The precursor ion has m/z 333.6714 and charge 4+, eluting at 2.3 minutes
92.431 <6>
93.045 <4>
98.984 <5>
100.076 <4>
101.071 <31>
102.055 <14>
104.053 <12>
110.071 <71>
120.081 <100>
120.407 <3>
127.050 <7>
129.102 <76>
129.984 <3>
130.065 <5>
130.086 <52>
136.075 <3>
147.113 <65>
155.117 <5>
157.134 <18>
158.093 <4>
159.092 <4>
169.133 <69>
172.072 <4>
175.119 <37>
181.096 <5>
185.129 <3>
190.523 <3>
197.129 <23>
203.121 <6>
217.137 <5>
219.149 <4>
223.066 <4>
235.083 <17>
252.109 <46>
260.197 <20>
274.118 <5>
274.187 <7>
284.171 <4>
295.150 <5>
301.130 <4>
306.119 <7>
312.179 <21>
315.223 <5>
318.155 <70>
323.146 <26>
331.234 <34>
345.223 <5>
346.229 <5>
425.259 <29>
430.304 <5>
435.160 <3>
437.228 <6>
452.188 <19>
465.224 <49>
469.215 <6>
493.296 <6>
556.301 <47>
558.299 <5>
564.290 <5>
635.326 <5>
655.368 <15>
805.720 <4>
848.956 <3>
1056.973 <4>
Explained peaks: imm(H) at 110.071, y4 at 556.301, b2 at 252.109, y1 at 175.119, imm(Q) at 101.071, y3 at 425.259, b3 at 323.146, y2 at 312.179, b4 at 452.188, b2-NH3 at 235.083, y5 at 655.368, imm(E) at 102.055, imm(M) at 104.053, b3-NH3 at 306.119, a3 at 295.150, y1-NH3 at 158.093, b4-NH3 at 435.160
Peptide matches: {"NHAEQPVMIHR": "99%"}
Chemical formula: C56H90N20O16S; Calculated mass: 1330.6564 Da; Error: +0.0 ppm; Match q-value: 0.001; Order not fixed by the main ion series: N1-H2, Q5-P6

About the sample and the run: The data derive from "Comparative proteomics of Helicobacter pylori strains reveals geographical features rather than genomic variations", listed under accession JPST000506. Sample conditions: organism: Helicobacter pylori. Digestion was done with trypsin.